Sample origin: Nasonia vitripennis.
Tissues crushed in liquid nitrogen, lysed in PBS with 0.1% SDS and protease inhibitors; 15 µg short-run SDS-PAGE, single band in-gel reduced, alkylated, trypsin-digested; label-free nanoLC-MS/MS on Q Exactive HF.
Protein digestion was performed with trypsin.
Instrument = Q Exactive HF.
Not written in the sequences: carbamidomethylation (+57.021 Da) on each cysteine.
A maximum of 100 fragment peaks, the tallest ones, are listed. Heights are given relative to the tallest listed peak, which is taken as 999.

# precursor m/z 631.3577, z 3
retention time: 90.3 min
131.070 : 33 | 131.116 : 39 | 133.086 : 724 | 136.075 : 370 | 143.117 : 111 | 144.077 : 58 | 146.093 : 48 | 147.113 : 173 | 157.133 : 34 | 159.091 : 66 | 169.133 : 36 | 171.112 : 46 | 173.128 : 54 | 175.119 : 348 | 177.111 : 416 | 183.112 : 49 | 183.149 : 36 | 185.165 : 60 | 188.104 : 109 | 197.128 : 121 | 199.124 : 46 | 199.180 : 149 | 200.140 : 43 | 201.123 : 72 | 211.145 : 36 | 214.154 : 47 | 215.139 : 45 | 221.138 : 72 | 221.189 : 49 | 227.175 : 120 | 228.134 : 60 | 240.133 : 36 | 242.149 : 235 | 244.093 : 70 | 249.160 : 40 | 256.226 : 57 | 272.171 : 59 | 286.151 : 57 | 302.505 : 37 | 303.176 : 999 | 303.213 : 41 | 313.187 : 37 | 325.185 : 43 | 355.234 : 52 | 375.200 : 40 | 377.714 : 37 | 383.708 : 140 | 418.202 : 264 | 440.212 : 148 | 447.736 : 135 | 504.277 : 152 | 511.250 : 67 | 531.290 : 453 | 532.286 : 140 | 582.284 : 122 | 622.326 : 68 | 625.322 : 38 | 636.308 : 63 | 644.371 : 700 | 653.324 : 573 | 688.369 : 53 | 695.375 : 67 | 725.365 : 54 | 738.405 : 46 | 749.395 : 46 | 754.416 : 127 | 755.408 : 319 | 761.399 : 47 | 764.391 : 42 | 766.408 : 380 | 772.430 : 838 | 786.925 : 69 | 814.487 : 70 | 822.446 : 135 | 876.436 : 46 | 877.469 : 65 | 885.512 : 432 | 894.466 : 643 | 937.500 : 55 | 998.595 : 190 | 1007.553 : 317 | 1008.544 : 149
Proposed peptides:
#1 APVQDAALQLLQLLDQR	0.98
Modifications: none
Molecular formula: C83H142N24O26
Calculated mass: 1891.0527 Da
Backbone bonds with an ion: 12 of 16
Precursor neutral mass: 1891.051 Da
Interpreted peaks: y1 at 175.119 | y2 at 303.176 | y3 at 418.202 | y4 at 531.290 | y5 at 644.371 | y6 at 772.430 | y7 at 885.512 | y8 at 998.595 | b5 at 511.250 | b6 at 582.284 | b7 at 653.324 | b8 at 766.408 | b9 at 894.466 | b10 at 1007.553 | y2-NH3 at 286.151 | y6-H2O at 754.416 | y6-NH3 at 755.408 | y6-H2O++ at 377.714 | int PV-CO at 169.133 | int PV at 197.128 | int LL-CO at 199.180 | int VQ-CO at 200.140 | int LQ-CO at 214.154 | int LL at 227.175 | int VQ at 228.134 | int LQ at 242.149 | int QD at 244.093 | int ALQ at 313.187 | int PVQ at 325.185 | int LQL at 355.234 | int PVQD at 440.212